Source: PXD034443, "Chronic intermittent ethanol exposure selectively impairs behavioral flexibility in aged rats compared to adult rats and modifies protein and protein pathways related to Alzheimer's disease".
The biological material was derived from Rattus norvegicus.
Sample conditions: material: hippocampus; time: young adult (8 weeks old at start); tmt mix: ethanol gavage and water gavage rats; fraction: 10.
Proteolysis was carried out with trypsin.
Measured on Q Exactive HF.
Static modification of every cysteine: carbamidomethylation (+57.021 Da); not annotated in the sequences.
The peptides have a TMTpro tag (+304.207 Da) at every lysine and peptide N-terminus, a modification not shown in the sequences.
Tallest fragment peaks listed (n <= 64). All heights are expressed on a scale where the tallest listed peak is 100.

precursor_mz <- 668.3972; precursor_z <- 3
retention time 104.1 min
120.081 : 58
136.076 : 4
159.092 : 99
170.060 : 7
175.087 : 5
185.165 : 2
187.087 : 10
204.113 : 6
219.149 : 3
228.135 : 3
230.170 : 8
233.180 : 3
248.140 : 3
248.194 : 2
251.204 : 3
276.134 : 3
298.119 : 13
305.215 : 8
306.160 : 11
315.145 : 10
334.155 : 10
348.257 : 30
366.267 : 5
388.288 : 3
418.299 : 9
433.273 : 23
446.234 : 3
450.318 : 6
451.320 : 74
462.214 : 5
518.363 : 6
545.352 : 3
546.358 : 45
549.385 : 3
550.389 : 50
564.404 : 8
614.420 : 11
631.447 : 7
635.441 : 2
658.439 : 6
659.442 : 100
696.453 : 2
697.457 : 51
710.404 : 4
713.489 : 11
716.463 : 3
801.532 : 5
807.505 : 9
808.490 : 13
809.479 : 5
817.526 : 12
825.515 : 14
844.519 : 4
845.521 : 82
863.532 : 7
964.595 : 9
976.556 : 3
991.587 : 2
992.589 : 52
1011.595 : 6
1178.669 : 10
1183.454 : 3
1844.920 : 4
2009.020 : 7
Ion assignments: 451.320 is y1 +K; 550.389 is y2 +V; 697.457 is y3 +F; 825.515 is y4 +Q; 1011.595 is y5 +W; 433.273 is b1 +Q; 546.358 is b2 +I; 659.442 is b3 +I; 845.521 is b4 +W; 992.589 is b5 +F; 1178.669 is b6 +W; 807.505 is y4-H2O; 808.490 is y4-NH3; 518.363 is a2; 631.447 is a3; 817.526 is a4; 964.595 is a5; 248.140 is internal-QF-CO; 276.134 is internal-QF; 306.160 is internal-WF-CO; 315.145 is internal-WQ; 334.155 is internal-WF; 462.214 is internal-FWQ; 120.081 is Imm-F; 159.092 is Imm-W; 305.215 is tag ion
Candidates:
1. QIIWFWQFVK (confidence 0.99)
Modified residues: only the fixed ones | Molecular formula: C89[13C]14H149N17[15N]4O19 | Calculated mass: 2002.1690 Da | Matched intensity: 78% | Bonds covered: 9 of 9 | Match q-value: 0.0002 | Protein: NEDD4-like E3 ubiquitin-protein ligase WWP1 (Wwp1, F7FIK1) | Location: 873-882 | Species: Rattus norvegicus | Neutral mass: 2002.170 Da | Order not shown by the fragments: none